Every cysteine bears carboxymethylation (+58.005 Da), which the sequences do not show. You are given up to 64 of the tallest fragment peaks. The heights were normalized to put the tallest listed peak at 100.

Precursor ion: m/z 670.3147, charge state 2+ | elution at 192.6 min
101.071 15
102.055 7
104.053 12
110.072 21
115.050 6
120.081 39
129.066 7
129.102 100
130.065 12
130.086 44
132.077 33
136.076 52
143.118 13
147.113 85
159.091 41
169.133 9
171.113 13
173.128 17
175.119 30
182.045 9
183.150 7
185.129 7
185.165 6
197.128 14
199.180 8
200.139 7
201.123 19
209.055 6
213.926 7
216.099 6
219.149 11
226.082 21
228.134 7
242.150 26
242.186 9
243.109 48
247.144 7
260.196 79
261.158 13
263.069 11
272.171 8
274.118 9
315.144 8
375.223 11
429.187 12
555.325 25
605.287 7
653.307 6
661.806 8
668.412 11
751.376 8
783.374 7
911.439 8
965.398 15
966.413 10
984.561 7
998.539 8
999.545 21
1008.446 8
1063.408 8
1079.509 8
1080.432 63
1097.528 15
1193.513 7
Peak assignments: y1 at 147.113, y2 at 260.196, y3 at 375.223, y7 at 783.374, y8 at 911.439, y9 at 1097.528, b2 at 243.109, b3 at 429.187, b8 at 965.398, b9 at 1080.432, b10 at 1193.513, y1-H2O at 129.102, y1-NH3 at 130.086, y2-H2O at 242.186, y9-H2O at 1079.509, b2-NH3 at 226.082, b5-NH3 at 653.307, b9-NH3 at 1063.408, parent-NH3++ at 661.806, int LS-CO at 173.128, int LS at 201.123, int QL at 242.150, int QW at 315.144, imm(Q) at 101.071, imm(W) at 159.091
Potential peptides:
1. NQWQLSADDLK, carrying a sodium ion in place of a proton (+21.982 Da) at an undetermined site, 0.90
Neutral mass: 1338.615 Da

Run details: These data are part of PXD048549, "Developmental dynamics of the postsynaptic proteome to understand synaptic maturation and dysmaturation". The study covers Callithrix jacchus and Mus musculus. The study tracks how the protein composition of the postsynaptic density changes during brain development in mice (2 to 12 weeks) and common marmosets (0 to 24 months) using label-free proteomics of purified postsynaptic density fractions. This dataset holds a single marmoset brain run, so it supports no within-dataset comparison. Conditions of this sample: health: normal; time: adult; extract: postsynaptic density fraction. Enzyme used for proteolysis: trypsin. The peptide ions were fragmented by HCD; the mass spectrometer was Q Exactive HF-X.